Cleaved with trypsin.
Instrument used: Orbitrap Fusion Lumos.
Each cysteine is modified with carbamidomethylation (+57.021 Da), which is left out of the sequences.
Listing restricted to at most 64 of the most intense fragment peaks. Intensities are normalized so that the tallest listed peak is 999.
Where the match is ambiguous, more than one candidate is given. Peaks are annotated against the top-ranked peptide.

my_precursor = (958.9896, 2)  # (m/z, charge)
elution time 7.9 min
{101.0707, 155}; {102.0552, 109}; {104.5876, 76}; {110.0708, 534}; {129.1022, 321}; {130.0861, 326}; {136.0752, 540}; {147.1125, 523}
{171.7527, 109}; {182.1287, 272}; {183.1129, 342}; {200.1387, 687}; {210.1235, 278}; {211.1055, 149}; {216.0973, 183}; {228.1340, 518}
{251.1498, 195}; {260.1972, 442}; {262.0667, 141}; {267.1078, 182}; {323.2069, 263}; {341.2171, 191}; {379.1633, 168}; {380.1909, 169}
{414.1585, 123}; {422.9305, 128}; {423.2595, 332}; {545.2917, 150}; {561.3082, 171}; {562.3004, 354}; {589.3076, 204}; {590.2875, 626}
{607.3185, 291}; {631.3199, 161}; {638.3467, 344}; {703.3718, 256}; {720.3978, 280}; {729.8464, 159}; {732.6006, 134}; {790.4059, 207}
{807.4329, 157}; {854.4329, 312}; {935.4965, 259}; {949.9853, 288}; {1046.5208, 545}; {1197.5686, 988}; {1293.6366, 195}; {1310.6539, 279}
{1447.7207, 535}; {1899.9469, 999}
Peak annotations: y1 +K (147.1125); y2 +L (260.1972); y3 +Y (423.2595); y5 +SQ (638.3467); y7 +SE (854.4329); y10 +SQQ (1197.5686); y11 +L (1310.6539); y12 +H (1447.7207); b2 +QV (228.1340); b3 +L (341.2171); b5 +EH (607.3185); b6 +L (720.3978); b7 +S (807.4329); b8 +Q (935.4965); y1-H2O (129.1022); y1-NH3 (130.0861); y11-NH3 (1293.6366); b2-H2O (210.1235); b2-NH3 (211.1055); b3-H2O (323.2069); b5-H2O (589.3076); b5-NH3 (590.2875); b6-NH3 (703.3718); b7-NH3 (790.4059); b9-NH3 (1046.5208); b11-H2O²⁺ (631.3199); a1 (101.0707); a2 (200.1387); precursor-H2O²⁺ (949.9853); SQ internal (216.0973); HL internal (251.1498); EH internal (267.1078); SQY internal (379.1633); LEH internal (380.1909); E immonium (102.0552); H immonium (110.0708); Y immonium (136.0752)
Ranking: {"QVLEHLSQQSESQYLK": "almost certain, 99%"}
Mods: none
Molecular formula: C83H133N23O29
Precursor error: +0.4 ppm
Intensity explained: 79%
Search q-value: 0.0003
Precursor neutral mass: 1915.965 Da
Order not shown by the fragments: Q1-V2, S10-E11, S12-Q13